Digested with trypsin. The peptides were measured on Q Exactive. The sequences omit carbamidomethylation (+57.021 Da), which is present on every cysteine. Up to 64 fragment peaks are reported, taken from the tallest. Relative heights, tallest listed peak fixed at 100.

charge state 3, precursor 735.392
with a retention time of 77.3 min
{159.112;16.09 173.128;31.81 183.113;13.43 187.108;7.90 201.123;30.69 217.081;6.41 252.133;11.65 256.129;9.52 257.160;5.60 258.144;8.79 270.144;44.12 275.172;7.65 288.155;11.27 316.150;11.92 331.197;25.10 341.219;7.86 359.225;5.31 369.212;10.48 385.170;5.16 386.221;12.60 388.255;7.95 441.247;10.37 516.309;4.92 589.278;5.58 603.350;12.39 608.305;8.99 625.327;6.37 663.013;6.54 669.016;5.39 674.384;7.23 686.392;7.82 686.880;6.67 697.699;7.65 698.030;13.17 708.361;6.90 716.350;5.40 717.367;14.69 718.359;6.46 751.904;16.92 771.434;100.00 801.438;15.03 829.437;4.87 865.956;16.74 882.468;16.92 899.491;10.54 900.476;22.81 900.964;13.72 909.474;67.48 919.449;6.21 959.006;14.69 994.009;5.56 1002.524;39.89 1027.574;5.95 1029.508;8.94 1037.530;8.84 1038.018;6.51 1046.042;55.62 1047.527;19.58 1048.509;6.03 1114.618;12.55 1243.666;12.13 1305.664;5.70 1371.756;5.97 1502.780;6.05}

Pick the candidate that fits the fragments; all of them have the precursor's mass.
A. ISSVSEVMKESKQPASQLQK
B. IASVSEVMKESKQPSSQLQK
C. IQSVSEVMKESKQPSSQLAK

A, that is, ISSVSEVMKESKQPASQLQK. b and y ions with a match: 23 for A, 5 for B and 3 for C.

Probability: 99%
Fragment annotation: 159.112 = int SV-CO, 173.128 = a2, 183.113 = b2-H2O, 187.108 = int SV, 201.123 = b2, 217.081 = int SE, 256.129 = int PAS, 257.160 = y2-H2O, 258.144 = y2-NH3, 270.144 = b3-H2O, 275.172 = y2, 288.155 = b3, 316.150 = int VSE, 369.212 = b4-H2O, 386.221 = y7++, 388.255 = y3, 441.247 = y8-H2O++, 516.309 = y4, 603.350 = y5, 625.327 = int PASQLQ, 674.384 = y6, 697.699 = y19+++, 698.030 = y19+++ isotope, 708.361 = b13-H2O++, 717.367 = b13++, 751.904 = y13++, 771.434 = y7, 801.438 = y14++, 865.956 = y15++, 882.468 = y8-NH3, 899.491 = y8, 900.476 = y16-H2O++, 900.964 = y16-NH3++, 909.474 = y16++, 959.006 = y17++, 994.009 = y18-NH3++, 1002.524 = y18++, 1037.530 = y19-NH3++, 1046.042 = y19++, 1114.618 = y10, 1243.666 = y11, 1305.664 = b12, 1371.756 = y12, 1502.780 = y13